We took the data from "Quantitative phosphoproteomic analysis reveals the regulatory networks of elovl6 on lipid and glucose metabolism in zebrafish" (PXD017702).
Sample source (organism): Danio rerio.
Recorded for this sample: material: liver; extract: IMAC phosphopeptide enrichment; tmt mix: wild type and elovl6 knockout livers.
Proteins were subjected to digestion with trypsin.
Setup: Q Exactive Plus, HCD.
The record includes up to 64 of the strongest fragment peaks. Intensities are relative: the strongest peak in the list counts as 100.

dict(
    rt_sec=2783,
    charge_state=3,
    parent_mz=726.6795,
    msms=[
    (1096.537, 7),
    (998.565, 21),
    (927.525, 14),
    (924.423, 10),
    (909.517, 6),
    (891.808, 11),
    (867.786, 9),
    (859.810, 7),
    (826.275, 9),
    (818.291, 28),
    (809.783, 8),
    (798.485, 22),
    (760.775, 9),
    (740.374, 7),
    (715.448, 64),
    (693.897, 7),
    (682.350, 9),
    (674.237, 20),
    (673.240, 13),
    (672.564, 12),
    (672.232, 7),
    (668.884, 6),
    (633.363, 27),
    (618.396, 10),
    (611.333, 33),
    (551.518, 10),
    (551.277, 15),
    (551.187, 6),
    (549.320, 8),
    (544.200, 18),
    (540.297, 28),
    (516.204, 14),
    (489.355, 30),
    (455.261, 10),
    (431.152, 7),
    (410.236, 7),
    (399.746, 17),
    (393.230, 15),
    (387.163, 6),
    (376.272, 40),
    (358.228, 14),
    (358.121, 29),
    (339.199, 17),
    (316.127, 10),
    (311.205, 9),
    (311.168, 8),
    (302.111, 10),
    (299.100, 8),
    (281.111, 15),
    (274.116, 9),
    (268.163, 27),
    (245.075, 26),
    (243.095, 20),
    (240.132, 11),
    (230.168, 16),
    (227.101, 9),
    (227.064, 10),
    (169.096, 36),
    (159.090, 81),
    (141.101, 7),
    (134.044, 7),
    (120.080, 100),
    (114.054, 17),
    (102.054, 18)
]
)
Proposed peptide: (+42.01)-AEDWEAAPAVAET(+79.97)PEIK(+229.16) (99%)
Mass error: +1.6 ppm
Share of listed intensity explained: 63%
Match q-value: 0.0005
Protein's organism: Danio rerio
Precursor neutral mass: 2177.017 Da
Order taken from the database: P8-V10, A11-T13
Peak annotations: immonium W 159.090; y4+ 715.448; y1+ 376.272; int. AP 169.096; y2+ 489.355; b3+ 358.121; int. PAV 268.163; y10-H3PO4++ 633.363; int. ED 245.075; y5-H3PO4+ 798.485; y7-H3PO4+ 998.565; b2+ 243.095; immonium E 102.054; b4+ 544.200; y5-H3PO4++ 399.746; int. APAV 339.199; b1+ 114.054; intact tag 230.168; y6-H3PO4+ 927.525; y4++ 358.228; a4+ 516.204; b5+ 673.240; int. AAP 240.132; y3+ 618.396; int. ED-H2O 227.064; int. DW 302.111; int. WE 316.127; int. PE 227.101; y10++ 682.350; int. DW-CO 274.116; int. AAPA 311.168; y8-H3PO4++ 549.320; int. EDW 431.152; y7+ 1096.537; int. AP-CO 141.101; y11-H3PO4++ 668.884; int. WEA 387.163